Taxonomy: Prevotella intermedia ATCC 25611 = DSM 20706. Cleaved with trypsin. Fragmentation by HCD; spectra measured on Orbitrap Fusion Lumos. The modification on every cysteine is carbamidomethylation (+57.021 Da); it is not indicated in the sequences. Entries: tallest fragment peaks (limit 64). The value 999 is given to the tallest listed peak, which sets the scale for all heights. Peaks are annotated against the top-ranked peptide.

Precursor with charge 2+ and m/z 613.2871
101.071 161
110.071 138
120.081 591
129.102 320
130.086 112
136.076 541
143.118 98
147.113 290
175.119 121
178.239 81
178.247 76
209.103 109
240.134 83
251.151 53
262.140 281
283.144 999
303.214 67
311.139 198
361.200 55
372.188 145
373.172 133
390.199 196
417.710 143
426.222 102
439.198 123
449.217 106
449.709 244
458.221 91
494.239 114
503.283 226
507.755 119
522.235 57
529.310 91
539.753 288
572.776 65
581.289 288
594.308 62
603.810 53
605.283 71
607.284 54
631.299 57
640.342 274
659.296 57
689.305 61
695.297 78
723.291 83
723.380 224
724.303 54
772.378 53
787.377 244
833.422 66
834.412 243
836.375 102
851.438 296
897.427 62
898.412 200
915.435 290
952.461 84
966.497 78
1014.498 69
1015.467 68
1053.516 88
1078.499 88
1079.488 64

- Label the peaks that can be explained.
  [(147.113, "y1+ +K"), (262.140, "y2+ +D"), (390.199, "y3+ +Q"), (503.283, "y4+ +I"), (640.342, "y5+ +H"), (787.377, "y6+ +M[Oxidation]"), (915.435, "y7+ +Q"), (458.221, "y7++"), (1078.499, "y8+ +Y"), (539.753, "y8++"), (311.139, "b2+ +FY"), (439.198, "b3+ +Q"), (723.291, "b5+ +M[Oxidation]H"), (836.375, "b6+ +I"), (129.102, "y1-H2O+"), (130.086, "y1-NH3+"), (372.188, "y3-H2O+"), (373.172, "y3-NH3+"), (723.380, "y6-CH4SO+"), (851.438, "y7-CH4SO+"), (897.427, "y7-H2O+"), (898.412, "y7-NH3+"), (426.222, "y7-CH4SO++"), (449.217, "y7-H2O++"), (449.709, "y7-NH3++"), (1014.498, "y8-CH4SO+"), (507.755, "y8-CH4SO++"), (522.235, "b4-CH4SO+"), (659.296, "b5-CH4SO+"), (772.378, "b6-CH4SO+"), (1015.467, "b8-CH4SO+"), (283.144, "a2+"), (695.297, "a5+"), (581.289, "p-CH4SO++"), (251.151, "int. HI"), (494.239, "int. HIQD"), (101.071, "Imm-Q"), (110.071, "Imm-H"), (120.081, "Imm-F"), (136.076, "Imm-Y")]

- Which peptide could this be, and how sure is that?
  1. FYQM[Oxidation]HIQDK (0.99)

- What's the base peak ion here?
  m/z 283.144 corresponds to a2+, i.e. the first 2 residues (FY), charge 1+, minus CO.